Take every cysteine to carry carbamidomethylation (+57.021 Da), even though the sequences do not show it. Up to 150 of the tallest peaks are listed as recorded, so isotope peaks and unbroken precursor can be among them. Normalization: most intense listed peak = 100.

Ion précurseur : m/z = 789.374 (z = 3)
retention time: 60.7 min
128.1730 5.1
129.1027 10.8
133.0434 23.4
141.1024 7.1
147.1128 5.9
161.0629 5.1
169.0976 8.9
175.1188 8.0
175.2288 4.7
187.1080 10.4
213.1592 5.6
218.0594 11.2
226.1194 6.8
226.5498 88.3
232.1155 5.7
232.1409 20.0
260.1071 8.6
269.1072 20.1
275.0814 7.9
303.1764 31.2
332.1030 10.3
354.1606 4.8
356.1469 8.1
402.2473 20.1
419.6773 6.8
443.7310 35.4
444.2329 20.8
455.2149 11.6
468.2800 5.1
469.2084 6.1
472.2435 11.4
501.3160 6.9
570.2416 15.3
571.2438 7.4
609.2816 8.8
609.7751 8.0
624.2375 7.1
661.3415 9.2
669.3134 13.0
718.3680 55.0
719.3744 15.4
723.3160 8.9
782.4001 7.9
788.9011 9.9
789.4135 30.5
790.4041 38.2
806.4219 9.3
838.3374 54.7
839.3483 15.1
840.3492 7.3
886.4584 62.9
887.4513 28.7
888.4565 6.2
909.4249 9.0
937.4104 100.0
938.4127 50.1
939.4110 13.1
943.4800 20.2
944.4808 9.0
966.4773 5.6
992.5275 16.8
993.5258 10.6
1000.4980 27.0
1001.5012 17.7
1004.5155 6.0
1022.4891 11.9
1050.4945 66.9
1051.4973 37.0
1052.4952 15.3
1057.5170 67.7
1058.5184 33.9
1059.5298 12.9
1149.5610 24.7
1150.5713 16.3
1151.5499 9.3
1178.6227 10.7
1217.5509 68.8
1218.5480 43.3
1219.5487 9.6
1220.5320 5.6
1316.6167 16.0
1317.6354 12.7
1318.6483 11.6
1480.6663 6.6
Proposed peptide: MHPEEVDVIVCGGGPAGCVVAGR
How sure: 99%
Other candidates: -
Share of listed intensity explained: 76%
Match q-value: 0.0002
Source protein: Glucose-methanol-choline oxidoreductase N-terminal domain-containing protein (FOMPIDRAFT_1030775, S8FNA5)
Protein positions: 1-23
Residues whose order the peaks leave open: M1-H2, P3-E5, P15-A16
What each peak is: 133.0434 = C(cam) immonium | 141.1024 = internal PA-28 | 169.0976 = internal PA | 175.1188 = y1 | 213.1592 = internal VI | 218.0594 = internal CG | 226.1194 = internal GPA | 232.1409 = y2 | 260.1071 = internal VC | 269.1072 = b2 | 275.0814 = internal CGG | 303.1764 = y3 | 332.1030 = internal CGGG | 356.1469 = internal PEE | 402.2473 = y4 | 419.6773 = b7(2+) | 443.7310 = y9(2+) | 444.2329 = y9(2+) isotope | 455.2149 = internal PEEV | 469.2084 = b8(2+) | 472.2435 = y10(2+) | 501.3160 = y5 | 570.2416 = internal PEEVD | 571.2438 = internal PEEVD isotope | 609.2816 = y13(2+) | 624.2375 = b5 | 661.3415 = y6 | 669.3134 = internal PEEVDV | 718.3680 = y7 | 719.3744 = y7 isotope | 723.3160 = b6 | 838.3374 = b7 | 839.3483 = b7 isotope | 840.3492 = b7 2nd isotope | 886.4584 = y9 | 937.4104 = b8 | 938.4127 = b8 isotope | 939.4110 = b8 2nd isotope | 943.4800 = y10 | 944.4808 = y10 isotope | 1000.4980 = y11 | 1001.5012 = y11 isotope | 1050.4945 = b9 | 1051.4973 = b9 isotope | 1052.4952 = b9 2nd isotope | 1057.5170 = y12 | 1058.5184 = y12 isotope | 1059.5298 = y12 2nd isotope | 1149.5610 = b10 | 1150.5713 = b10 isotope | 1217.5509 = y13 | 1218.5480 = y13 isotope | 1219.5487 = y13 2nd isotope | 1316.6167 = y14 | 1480.6663 = b14

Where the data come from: Taxon: Fomitopsis pinicola. Protease for the digest: trypsin. Which instrument? Orbitrap Exploris 480.